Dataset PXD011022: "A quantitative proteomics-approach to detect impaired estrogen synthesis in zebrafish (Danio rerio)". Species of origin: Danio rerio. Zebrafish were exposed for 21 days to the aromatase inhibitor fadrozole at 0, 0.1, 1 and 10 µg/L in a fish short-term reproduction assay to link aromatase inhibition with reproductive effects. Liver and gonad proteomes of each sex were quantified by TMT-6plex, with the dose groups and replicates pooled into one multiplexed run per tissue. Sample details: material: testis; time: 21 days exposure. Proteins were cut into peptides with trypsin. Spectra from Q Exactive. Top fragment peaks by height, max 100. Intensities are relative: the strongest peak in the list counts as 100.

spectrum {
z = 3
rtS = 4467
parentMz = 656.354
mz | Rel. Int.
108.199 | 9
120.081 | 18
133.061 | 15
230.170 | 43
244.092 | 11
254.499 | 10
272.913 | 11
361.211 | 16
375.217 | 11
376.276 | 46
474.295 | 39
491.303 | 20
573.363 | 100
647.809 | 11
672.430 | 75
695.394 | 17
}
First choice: [TMT6plex]-MIVVIEDQDGFDK[TMT6plex] [secure]
Modifications: a TMT 6/10/11-plex tag on the N-terminus and a TMT 6/10/11-plex tag on K13 | Elemental formula: C82[13C]8H145N17[15N]2O27S | Calculated mass: 1966.0487 Da | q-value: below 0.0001 | Stretches of unproven order: I5-D9, G10-F11
Fragment assignments:
m/z 120.081: imm F
m/z 230.170: whole tag
m/z 244.092: internal DQ
m/z 361.211: b1
m/z 376.276: y1
m/z 474.295: b2
m/z 491.303: y2
m/z 573.363: b3
m/z 672.430: b4
m/z 695.394: y4